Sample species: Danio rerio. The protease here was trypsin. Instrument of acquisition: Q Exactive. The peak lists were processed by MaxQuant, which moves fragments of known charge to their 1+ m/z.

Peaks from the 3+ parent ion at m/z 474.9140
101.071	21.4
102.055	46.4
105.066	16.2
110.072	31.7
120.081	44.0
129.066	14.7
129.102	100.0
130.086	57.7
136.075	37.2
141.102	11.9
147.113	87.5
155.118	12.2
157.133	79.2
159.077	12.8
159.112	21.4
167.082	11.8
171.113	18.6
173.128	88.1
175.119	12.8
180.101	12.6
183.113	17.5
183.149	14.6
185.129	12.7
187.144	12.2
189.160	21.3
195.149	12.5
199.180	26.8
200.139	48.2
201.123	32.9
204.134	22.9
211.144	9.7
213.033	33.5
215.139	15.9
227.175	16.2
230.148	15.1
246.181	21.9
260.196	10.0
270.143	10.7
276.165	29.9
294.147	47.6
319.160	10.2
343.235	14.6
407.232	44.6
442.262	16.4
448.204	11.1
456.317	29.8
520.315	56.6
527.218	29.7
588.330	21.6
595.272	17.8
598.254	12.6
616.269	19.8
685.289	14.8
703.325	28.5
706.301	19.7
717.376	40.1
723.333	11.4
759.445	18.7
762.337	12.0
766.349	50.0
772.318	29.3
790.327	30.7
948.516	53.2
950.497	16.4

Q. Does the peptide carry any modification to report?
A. Yes, it has oxidation on M12.

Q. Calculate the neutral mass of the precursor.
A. Applying (m/z − 1.00728) × 3 yields 1421.720 Da.

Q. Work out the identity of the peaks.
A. 147.113 = y1; 294.147 = y2; 407.232 = y3; 520.315 = y4; 616.269 = b6; 790.327 = b8; 129.102 = y1-H2O; 130.086 = y1-NH3; 230.148 = y2-CH4SO; 343.235 = y3-CH4SO; 456.317 = y4-CH4SO; 527.218 = b5-H2O; 598.254 = b6-H2O; 685.289 = b7-H2O; 772.318 = b8-H2O; 102.055 = a1; 762.337 = a8

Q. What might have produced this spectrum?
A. EDRSGASSIIIM[Oxidation]K, probability 0.99

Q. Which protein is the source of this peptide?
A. Heterochromatin protein 1-binding protein 3 (hp1bp3, A0A8M1NV21), residues 151 to 163.

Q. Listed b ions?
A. b6 and b8.

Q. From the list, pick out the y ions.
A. y1, y2, y3 and y4.